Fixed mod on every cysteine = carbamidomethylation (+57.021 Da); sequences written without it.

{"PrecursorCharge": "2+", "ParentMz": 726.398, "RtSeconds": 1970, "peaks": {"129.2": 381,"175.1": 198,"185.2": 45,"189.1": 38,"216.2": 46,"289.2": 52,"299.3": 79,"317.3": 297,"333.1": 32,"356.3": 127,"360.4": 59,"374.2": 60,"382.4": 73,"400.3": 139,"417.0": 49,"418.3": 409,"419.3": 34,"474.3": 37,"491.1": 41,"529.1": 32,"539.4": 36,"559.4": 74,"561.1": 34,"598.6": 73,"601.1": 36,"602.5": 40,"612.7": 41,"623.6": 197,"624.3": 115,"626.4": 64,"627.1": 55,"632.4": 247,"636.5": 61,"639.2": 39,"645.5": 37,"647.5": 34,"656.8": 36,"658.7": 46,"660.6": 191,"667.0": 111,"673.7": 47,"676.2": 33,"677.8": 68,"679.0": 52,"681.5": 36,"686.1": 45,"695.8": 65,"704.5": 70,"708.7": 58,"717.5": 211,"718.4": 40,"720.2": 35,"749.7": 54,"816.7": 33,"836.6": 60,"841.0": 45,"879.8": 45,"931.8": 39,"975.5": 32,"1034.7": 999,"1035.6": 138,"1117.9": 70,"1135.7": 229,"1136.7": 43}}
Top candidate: TSKTPTSIYLANR
Match probability: 99%
Modified residues: none
Explained intensity: 56%
Backbone bonds with an ion: 7 of 12
Taxon: Methylorubrum extorquens
Observed mass: 1450.781 Da
Order not shown by the fragments: T1-S2, P5-T6, S7-I8, Y9-L10, A11-N12
Ion assignments: 175.1 = y1, 189.1 = b2, 299.3 = b3-H2O, 317.3 = b3, 360.4 = y3, 400.3 = b4-H2O, 418.3 = b4, 419.3 = b4+i, 623.6 = y11-H2O^2, 632.4 = y11^2, 636.5 = y5, 667.0 = y12-H2O^2, 717.5 = p-H2O^2, 836.6 = y7, 1034.7 = y9, 1035.6 = y9+i, 1135.7 = y10, 1136.7 = y10+i

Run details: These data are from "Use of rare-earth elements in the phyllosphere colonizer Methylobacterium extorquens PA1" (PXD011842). The analysed material came from Methylorubrum extorquens PA1. The sample: strain: PA1; material: bacterial cells. Protein digestion was performed with trypsin. MS2 spectra: HCD, acquired on Orbitrap Fusion. Fragment masses are of low resolution, good to about 0.5 m/z.